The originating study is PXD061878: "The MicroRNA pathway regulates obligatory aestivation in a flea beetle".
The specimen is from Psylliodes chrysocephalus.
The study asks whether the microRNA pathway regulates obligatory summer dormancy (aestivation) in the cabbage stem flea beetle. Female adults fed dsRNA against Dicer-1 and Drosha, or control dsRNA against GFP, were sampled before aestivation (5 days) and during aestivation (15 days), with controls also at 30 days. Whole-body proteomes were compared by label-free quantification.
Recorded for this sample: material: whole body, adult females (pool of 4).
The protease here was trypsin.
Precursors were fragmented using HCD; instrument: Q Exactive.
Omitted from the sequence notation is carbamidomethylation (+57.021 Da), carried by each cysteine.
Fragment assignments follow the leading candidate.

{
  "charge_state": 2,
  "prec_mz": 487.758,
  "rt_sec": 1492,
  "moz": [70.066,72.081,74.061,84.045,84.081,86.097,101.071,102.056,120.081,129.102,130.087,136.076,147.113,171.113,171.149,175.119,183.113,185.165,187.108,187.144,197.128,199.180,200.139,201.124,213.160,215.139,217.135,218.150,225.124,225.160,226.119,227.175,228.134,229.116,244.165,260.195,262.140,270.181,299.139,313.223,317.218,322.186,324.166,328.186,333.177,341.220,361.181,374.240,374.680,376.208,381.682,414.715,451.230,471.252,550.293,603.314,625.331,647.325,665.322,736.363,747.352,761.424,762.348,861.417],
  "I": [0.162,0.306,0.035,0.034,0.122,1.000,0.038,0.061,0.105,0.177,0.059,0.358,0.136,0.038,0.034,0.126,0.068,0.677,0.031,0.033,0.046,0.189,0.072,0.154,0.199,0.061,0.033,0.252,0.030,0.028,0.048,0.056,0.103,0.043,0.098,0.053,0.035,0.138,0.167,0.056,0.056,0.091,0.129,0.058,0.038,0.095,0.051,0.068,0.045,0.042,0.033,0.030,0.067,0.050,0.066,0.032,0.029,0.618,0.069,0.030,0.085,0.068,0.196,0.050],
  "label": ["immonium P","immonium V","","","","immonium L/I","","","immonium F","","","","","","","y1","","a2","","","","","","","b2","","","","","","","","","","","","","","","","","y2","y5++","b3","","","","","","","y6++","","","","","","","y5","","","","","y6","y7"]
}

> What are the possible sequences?
* IVDPNNFR - 95%

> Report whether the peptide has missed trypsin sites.
Missed cleavages: none.